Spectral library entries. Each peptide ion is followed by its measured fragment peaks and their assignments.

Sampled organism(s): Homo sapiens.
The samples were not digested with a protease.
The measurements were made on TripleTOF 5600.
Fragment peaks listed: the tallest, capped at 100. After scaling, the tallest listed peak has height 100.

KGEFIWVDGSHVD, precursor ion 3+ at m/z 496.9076
110.071 3 imm. H
159.084 3
159.086 3
159.088 4
159.091 9 imm. W
159.095 5
209.135 4
237.137 6 int HV
239.155 3
259.118 4
282.113 5
315.124 3
315.129 3 y6^2
315.176 5
315.189 3
351.145 4
369.147 4
369.157 8
370.164 8
370.175 5 y3
379.135 8
379.144 6
381.179 3
381.220 4
391.202 2
397.144 19 int DGSH
397.152 5
401.177 4
417.212 4
429.192 5
430.746 3
434.238 4 a4
442.793 8
442.806 13
447.230 5
447.243 4
449.185 8
449.195 5
457.699 8 y8^2
462.232 10 b4
462.242 16
462.253 3
462.264 3
468.215 7
468.223 6
478.210 6
514.212 5
514.225 30 y5
514.237 12
514.251 5 y9^2
547.327 22 a5
547.345 2
557.315 2 b5-H2O
567.302 2
571.314 2
575.307 24
575.326 70 b5
575.347 12
575.374 2
587.329 4
595.282 10
595.297 5
611.235 5 y6-H2O
611.253 7
627.279 2
629.259 100 y6
629.288 14
632.337 3
632.367 2
633.310 4
637.285 3
644.329 2
644.353 4
648.328 3
710.307 5 y7-H2O
717.405 3
728.320 62 y7
728.358 13
731.402 8
731.420 11
733.382 5
733.409 15
743.396 2 b6-H2O
744.374 4 b6-NH3
759.416 2
761.373 6
761.398 94 b6
860.465 18 b7
860.484 6
913.385 9
914.407 10 y8
943.432 3
991.449 14
1151.524 3
1205.587 5
1209.617 3
1256.632 4
1351.697 4
1355.683 5 b12
1884.611 5
Confidence: very high

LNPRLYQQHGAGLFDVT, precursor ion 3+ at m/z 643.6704
110.070 44 imm. H
120.080 100 imm. F
127.051 14
129.102 54
136.074 45 imm. Y
155.079 24
203.103 11
217.102 13
223.165 14
239.117 14
263.156 14
317.168 14
317.209 12
319.111 24
371.169 12
379.224 11 b6^2
388.177 14
393.174 9
421.236 12
430.207 15
451.300 15
491.233 19
533.216 12
543.328 12
547.419 15
570.308 16
623.278 16
635.205 13
640.346 23
646.343 23
705.348 10
725.399 11
734.385 13
765.312 13
787.281 10
789.291 9
791.336 10
805.458 14
812.368 15
827.426 13
855.919 30
855.939 71 b15^2
855.951 27
856.441 88 b15^2 13C
856.452 78
858.402 14
885.508 17 b7
905.954 17
905.978 21
957.452 15
976.472 12
980.464 20
984.526 12
985.418 10
985.565 23 a8
990.489 12
993.560 10
1008.460 12
1013.513 12
1013.550 23 b8
1013.601 12
1037.534 14
1059.167 10
1123.634 11
1126.458 11
1130.503 11
1133.586 13 b9-NH3
1140.528 11
1150.629 13 b9
1169.498 11
1184.588 11
1184.631 11
1202.581 11
1206.460 9
1207.634 29 b10
1221.563 13
1274.998 22
1335.705 37 b12
1411.704 21
1421.771 17
1448.788 16 b13
1809.945 31 b16
1810.978 24
1905.997 11
1928.837 42
1929.999 34
1941.825 11
1977.857 11
2039.871 12
2067.991 11
2077.747 13
2116.121 17
2150.897 13
2164.043 17
2178.950 13
2208.114 16
2222.989 13
2488.211 14
3024.914 20
3361.252 21
Confidence: very high

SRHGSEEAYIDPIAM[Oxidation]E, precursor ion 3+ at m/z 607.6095
129.098 7
136.073 13
136.077 19 imm. Y
231.098 11 y2-CH4SO
231.103 9
249.156 10
259.082 9
271.157 7
295.090 29
295.100 22 y2
302.128 8
302.133 8 y3-CH4SO
326.167 7
366.128 14
366.134 16 y3
392.169 18 b7^2
392.183 16 int YID
425.162 9
427.684 18
427.694 25 b8^2
437.140 7
437.149 7
437.156 12
509.239 16
512.286 11
525.268 7
576.278 10 y5
627.293 10
627.307 12
654.290 22 b6
671.799 13 b12^2
691.298 8 y6
691.307 14
714.344 9
714.359 8
728.346 17 b13^2
728.358 30
755.350 8 b14-NH3^2
783.323 13
783.347 13 b7
783.356 17
826.382 16 a8
826.403 10
834.437 8
854.362 25
854.378 63 b8
857.439 6
971.432 8
989.439 14
989.460 25
989.483 10
999.434 7 b9-H2O
1002.413 9
1017.423 26
1017.450 44 b9
1017.478 16
1023.501 8
1079.420 7
1102.550 14
1129.550 7
1130.524 16 b10
1130.540 12
1130.558 10
1213.755 17
1213.792 12
1227.554 6 b11-H2O
1245.510 31
1245.539 100
1245.553 79 b11
1245.570 65
1245.596 10
1245.616 10
1342.606 49 b12
1342.618 13
1342.631 23
1351.617 6
1427.726 6
1455.716 11
1455.804 6
1479.798 8
1525.623 8
1525.744 41
1526.682 6
1526.711 39 b14
1526.782 9
1534.907 6
1547.610 8
1591.715 7
1673.746 16 b15
1673.786 22
1673.820 9
1695.255 11
1707.843 11
2018.085 7
2032.535 7
2085.923 7
2194.157 7
2203.056 7
2240.147 7
2428.293 8
Confidence: very high

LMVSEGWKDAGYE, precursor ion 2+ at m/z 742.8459
136.071 25
136.078 14 imm. Y
148.060 18 y1
169.138 24
217.132 47
217.137 97 a2
217.145 25
245.126 52
245.130 100 b2
245.135 55
298.149 22
311.118 18
311.121 13 y2
311.128 14
315.179 16
319.105 13
337.242 15
337.252 47
337.260 19
344.193 13
344.206 13 b3
372.181 14
407.168 19
431.229 22 b4
487.231 16
489.274 20
489.288 16
535.262 20
664.283 12 y6-H2O
682.287 13
682.294 12
682.302 37 y6
682.316 30
682.327 21
703.294 12
703.309 23
703.320 12
726.306 13
773.356 13
774.345 19
802.358 13
802.371 21
802.418 13
808.368 12
813.374 14
831.362 14
859.330 14
863.404 14
868.373 13 y7
889.394 13
925.385 14
925.402 14
925.406 18 y8
925.411 45
925.415 18
925.419 23
925.424 14
966.444 18
994.412 14
1054.446 14 y9
1054.455 23
1054.469 14
1069.490 37
1098.512 16
1105.434 16
1141.462 24
1141.467 28
1141.472 76
1141.481 24 y10
1141.486 38
1141.495 57
1141.500 67
1141.505 24
1141.510 14
1141.519 19
1174.560 19 b11
1174.570 15
1174.577 19
1174.584 15
1174.599 19
1240.539 15
1240.544 15
1240.549 34 y11
1240.554 34
1240.559 49
1240.564 29
1240.579 20
1240.589 24
1309.642 15
1337.649 24
1371.592 15 y12
1373.617 30
1483.716 16
1484.650 15
1484.664 17 precursor
1484.688 13
1555.724 29
1745.804 22
2443.063 19
2856.169 12
Confidence: very high

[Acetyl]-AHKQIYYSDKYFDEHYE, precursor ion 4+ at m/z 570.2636
110.069 18 imm. H
110.075 5
129.101 22
136.075 22 imm. Y
136.082 8
136.089 5
231.130 4
240.133 5
244.135 3
249.096 5
251.108 7
251.115 11 b2
268.136 3
283.139 4
296.685 4
299.137 4
311.121 9 y2
327.141 4
375.181 4
379.206 5 b3
397.222 4
425.164 5
448.186 4 y3
460.245 4
477.220 6
477.323 3
507.264 10 b4
507.275 5
577.242 6
592.350 9 a5
620.346 9 b5
620.357 6
625.382 7
639.295 3
657.292 4
692.261 7 y5
692.271 5
705.364 3
738.411 3
749.357 5
755.410 5 a6
755.423 12
755.447 6
763.246 5
769.315 4
783.401 4 b6
791.452 4
820.360 5
820.370 5
825.457 3
839.300 3
839.319 8 y6
839.334 13
845.395 5
855.352 3
860.341 4
864.412 4
947.464 5
951.399 4
951.433 7
951.450 6
951.473 4
963.017 5
963.474 4
1001.411 4
1002.397 7 y7
1003.476 4
1048.447 4
1211.515 4
1225.843 4
1295.604 4
1313.596 5
1318.604 5
1322.480 4
1332.561 14 y10
1349.568 6
1383.697 8
1399.652 5
1431.621 4
1463.754 5
1495.588 19 y11
1495.637 12
1496.720 6
1512.846 5
1658.652 10 y12
1707.972 3
1708.949 9
1860.915 4
2073.638 7
2277.015 100
2277.071 35
2277.145 59
2277.183 19
2277.210 8
2277.228 10
2277.294 11
2277.942 14
2552.389 4
2640.370 5
3993.488 4
Confidence: very high